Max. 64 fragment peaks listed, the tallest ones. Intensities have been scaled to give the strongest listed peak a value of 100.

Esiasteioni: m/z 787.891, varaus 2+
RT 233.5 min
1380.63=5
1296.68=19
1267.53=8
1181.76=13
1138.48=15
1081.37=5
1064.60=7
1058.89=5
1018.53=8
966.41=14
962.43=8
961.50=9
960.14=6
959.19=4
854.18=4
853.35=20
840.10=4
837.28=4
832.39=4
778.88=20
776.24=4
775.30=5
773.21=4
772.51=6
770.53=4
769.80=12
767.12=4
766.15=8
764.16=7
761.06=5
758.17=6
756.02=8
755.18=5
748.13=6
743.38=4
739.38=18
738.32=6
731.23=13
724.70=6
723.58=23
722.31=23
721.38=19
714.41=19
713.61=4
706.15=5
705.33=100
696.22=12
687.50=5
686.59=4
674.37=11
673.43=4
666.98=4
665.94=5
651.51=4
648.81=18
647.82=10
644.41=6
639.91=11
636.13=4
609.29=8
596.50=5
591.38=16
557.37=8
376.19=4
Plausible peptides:
1. [TMT6plex]-IDVSSTEGYDLF (probable, 90%)
Share of listed intensity explained: 15%; Backbone bonds with an ion: 6 of 11; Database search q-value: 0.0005; Protein match: Dual E2 ubiquitin-conjugating enzyme/E3 ubiquitin-protein ligase BIRC6 (Birc6, A0A0G2JZ53); Location: 241-252; Protein's organism: Rattus norvegicus; Cleavage: one end was not made by the enzyme
Matched peaks: 376.19 -> y3-H2O; 644.41 -> b4; 713.61 -> b5-H2O; 731.23 -> b5; 743.38 -> y6; 778.88 -> p-H2O^2; 832.39 -> b6; 961.50 -> b7; 1181.76 -> b9; 1296.68 -> b10

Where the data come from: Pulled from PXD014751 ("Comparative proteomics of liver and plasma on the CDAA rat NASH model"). Taxonomy: Rattus norvegicus. Conditions of this sample: strain: Han Wistar (RjHan:WI); time: 12 weeks on diet; diet: CDAA and CSAA animals mixed in one TMT plex. Protease: trypsin. Instrument: Orbitrap Fusion Lumos (fragmentation by CID). Fragment masses are of low resolution, good to about 0.5 m/z.